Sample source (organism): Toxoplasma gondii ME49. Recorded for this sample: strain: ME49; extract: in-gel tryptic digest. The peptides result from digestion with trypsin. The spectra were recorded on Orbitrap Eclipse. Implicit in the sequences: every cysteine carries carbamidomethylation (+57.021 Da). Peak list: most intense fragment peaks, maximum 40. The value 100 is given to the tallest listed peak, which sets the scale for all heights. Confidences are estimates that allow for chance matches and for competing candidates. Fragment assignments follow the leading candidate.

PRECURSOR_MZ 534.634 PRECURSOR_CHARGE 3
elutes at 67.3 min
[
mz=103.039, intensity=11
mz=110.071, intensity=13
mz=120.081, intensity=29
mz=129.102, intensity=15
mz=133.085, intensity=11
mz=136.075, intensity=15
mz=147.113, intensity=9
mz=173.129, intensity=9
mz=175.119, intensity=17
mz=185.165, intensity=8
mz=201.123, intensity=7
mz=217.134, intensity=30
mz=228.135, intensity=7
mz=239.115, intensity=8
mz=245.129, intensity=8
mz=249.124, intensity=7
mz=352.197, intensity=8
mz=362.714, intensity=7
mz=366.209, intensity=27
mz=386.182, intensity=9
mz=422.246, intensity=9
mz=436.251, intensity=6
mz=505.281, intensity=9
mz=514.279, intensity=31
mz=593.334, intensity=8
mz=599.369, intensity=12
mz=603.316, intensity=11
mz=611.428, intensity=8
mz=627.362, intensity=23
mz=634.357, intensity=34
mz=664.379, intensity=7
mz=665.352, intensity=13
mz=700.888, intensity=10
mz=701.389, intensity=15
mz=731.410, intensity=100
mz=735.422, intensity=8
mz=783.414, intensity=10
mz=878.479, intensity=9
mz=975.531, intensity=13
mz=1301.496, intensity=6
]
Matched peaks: {"147.113": "y1 +K", "634.357": "y5", "731.410": "y6 +P", "366.209": "y6 2+", "878.479": "y7 +F", "975.531": "y8 +P", "514.279": "b4", "627.362": "b5 +I", "362.714": "b6 2+ +P", "129.102": "y1-H2O", "599.369": "a5", "217.134": "internal PF-CO", "228.135": "internal LN", "239.115": "internal TH", "245.129": "internal PF", "249.124": "internal FT", "352.197": "internal THI", "386.182": "internal FTH", "110.071": "imm H", "120.081": "imm F", "136.075": "imm Y"}
Sequences that fit:
* KFTHIPFPPLNYK - 0.99
Modified residues: none | Molecular formula: C80H116N18O17 | Backbone bonds with an ion: 6 of 12 | Measured neutral mass: 1600.880 Da